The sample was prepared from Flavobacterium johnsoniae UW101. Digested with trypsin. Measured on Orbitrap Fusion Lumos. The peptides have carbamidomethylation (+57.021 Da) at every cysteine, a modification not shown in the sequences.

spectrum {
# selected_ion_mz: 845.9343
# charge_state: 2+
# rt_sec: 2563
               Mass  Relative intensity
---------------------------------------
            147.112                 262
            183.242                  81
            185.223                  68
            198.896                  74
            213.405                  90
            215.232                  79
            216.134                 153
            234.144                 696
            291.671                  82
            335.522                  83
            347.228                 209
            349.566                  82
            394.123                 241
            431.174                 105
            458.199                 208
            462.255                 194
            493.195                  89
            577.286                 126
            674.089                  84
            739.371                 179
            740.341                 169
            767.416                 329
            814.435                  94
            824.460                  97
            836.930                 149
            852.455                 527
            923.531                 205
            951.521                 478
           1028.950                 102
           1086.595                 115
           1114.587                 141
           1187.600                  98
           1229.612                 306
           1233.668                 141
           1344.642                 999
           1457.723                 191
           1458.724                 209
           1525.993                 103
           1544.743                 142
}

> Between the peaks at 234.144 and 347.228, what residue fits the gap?
Here the gap is 113.084, a match for leucine or isoleucine (L/I) with its residue mass of 113.084.

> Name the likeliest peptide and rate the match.
[+42.0106]-DSGRPALIVYDDLSK
Reliability: 0.85

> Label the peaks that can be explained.
y(1) 147.112, y(2) 234.144, y(3) 347.228, y(4) 462.255, y(5) 577.286, y(6) 740.341, y(11) 1233.668, y(14)^2+ 767.416, b(4) 458.199, b(7) 739.371, b(8) 852.455, b(9) 951.521, b(10) 1114.587, b(11) 1229.612, b(12) 1344.642, b(13) 1457.723, b(14) 1544.743, y(2)-H2O 216.134, a(8) 824.460, a(9) 923.531, a(10) 1086.595, p-H2O^2+ 836.930, int(YDD) 394.123, int(DDLS) 431.174, int(VYDD) 493.195, b(13) isotope 1458.724